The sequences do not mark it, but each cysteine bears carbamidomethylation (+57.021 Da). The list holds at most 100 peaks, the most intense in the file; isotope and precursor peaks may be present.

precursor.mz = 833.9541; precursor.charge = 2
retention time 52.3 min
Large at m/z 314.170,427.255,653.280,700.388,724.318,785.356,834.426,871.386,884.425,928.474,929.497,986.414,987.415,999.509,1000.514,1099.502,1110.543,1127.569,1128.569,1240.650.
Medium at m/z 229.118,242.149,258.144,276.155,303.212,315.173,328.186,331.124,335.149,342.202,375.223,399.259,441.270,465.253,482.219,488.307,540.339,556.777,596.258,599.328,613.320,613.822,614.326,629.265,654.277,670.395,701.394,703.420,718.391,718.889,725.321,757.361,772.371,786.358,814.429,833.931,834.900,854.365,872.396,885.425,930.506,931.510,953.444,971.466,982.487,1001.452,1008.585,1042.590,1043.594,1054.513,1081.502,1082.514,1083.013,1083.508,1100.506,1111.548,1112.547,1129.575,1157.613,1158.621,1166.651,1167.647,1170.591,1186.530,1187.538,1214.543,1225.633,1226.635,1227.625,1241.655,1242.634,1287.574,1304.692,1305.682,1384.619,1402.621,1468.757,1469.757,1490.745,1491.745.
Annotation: y2 (276.155), y3 (375.223), y4 (488.307), y6 (700.388), y7 (814.429), y8 (928.474), y9 (999.509), y10 (1127.569), y11 (1240.650), y13 (1468.757), b3 (314.170), b4 (427.255), b5 (540.339), y2-H2O (258.144), y9-NH3 (982.487), y10-NH3 (1110.543), a4 (399.259), int. VDL (328.186), int. DLL (342.202), int. VDLL (441.270), b3 isotope (315.173), y6 isotope (701.394), y9 isotope (1000.514), y10-NH3 isotope (1111.548), y10-NH3 2nd isotope (1112.547), y10 isotope (1128.569), y10 2nd isotope (1129.575), y11 isotope (1241.655), y13 isotope (1469.757)
Matches:
* VVDLLQANNPDLVEK (0.99)
PTMs: none | Formula: C73H123N19O25 | Calculated monoisotopic mass: 1665.8938 Da | From protein: Translation initiation factor IF2/IF5 domain-containing protein (PTTT1_LOCUS12413, A0A8J9S1U7) | Location: 20-34 | Neutral mass: 1665.894 Da
Probably co-isolated: NVYHDGVVSQDTSLDFAGNFCR [z=3] - y2 (335.149), y3 (482.219), y4 (596.258), b5 (629.265), y5 (653.280), y6 (724.318), b7 (785.356), y7 (871.386), b8 (884.425), y8 (986.414), y9 (1099.502), y10 (1186.530), b11 (1214.543), y11 (1287.574), b13 (1402.621)

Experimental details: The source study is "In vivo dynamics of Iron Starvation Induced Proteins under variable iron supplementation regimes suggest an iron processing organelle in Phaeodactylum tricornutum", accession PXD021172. Source organism: Phaeodactylum tricornutum. Conditions of this sample: material: cells. The proteins had been digested by trypsin. What were the spectra measured on? Q Exactive Plus.